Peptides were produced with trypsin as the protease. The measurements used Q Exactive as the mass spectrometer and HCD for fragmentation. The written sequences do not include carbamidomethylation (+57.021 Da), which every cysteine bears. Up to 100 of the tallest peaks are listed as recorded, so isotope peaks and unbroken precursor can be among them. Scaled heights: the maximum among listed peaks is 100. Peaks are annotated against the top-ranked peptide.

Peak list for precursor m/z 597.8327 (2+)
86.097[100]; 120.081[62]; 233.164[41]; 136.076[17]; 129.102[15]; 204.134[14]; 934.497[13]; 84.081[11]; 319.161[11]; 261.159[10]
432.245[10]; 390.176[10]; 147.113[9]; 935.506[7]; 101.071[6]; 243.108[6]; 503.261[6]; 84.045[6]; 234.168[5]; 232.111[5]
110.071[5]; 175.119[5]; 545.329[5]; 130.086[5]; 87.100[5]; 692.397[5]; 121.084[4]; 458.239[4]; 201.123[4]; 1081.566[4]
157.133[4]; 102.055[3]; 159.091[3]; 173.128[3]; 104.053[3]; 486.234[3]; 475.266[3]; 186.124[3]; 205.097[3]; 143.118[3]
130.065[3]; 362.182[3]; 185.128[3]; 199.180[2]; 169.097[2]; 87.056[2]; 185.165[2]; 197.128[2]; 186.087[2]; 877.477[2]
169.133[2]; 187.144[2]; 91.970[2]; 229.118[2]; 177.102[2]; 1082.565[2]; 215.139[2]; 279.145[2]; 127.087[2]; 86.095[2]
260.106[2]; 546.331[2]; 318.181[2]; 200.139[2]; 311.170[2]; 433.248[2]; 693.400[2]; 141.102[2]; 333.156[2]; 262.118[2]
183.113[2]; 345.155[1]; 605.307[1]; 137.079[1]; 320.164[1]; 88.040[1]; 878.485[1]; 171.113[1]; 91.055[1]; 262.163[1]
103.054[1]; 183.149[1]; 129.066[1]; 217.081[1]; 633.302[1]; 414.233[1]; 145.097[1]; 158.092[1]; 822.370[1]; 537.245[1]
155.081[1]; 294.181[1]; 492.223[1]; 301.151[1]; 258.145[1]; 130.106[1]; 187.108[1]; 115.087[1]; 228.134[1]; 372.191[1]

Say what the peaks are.
147.113 y1 +K, 204.134 y2 +G, 319.161 y3 +D, 432.245 y4 +I, 545.329 y5 +I, 692.397 y6 +F, 877.477 y8 +GQ, 934.497 y9 +G, 1081.566 y10 +F, 261.159 b2 +IF, 318.181 b3 +G, 503.261 b5 +GQ, 129.102 y1-H2O, 130.086 y1-NH3, 186.124 y2-H2O, 187.108 y2-NH3, 301.151 y3-H2O, 414.233 y4-H2O, 486.234 b5-NH3, 633.302 b6-NH3, 233.164 a2, 475.266 a5, 158.092 internal GQ-CO, 177.102 internal FG-CO, 186.087 internal GQ, 201.123 internal ID-CO, 205.097 internal FG, 229.118 internal ID, 243.108 internal GGQ, 262.118 internal FGG, 333.156 internal GQF, 390.176 internal FGGQ, 84.045 Q-NH3 immonium, 84.081 K-NH3 immonium, 86.097 L/I immonium, 88.040 D immonium, 101.071 Q immonium, 120.081 F immonium, 87.100 L/I immonium isotope, 121.084 F immonium isotope, 130.106 y1-H2O isotope, 234.168 a2 isotope, 262.163 b2 isotope, 320.164 y3 isotope, 433.248 y4 isotope, 546.331 y5 isotope, 693.400 y6 isotope, 878.485 y8 isotope, 935.506 y9 isotope, 1082.565 y10 isotope

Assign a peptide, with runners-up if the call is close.
IFGGQFIIDGK
Estimated confidence: 0.99

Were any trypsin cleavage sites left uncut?
None present.

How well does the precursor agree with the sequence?
The expected m/z is 597.8295, making the error +5.3 ppm.

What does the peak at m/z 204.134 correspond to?
Identity of m/z 204.134: y2 - the last 2 residues (GK), charge 1+.

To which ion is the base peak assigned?
Ion L/I immonium is the peak at m/z 86.097: the immonium ion of leucine or isoleucine.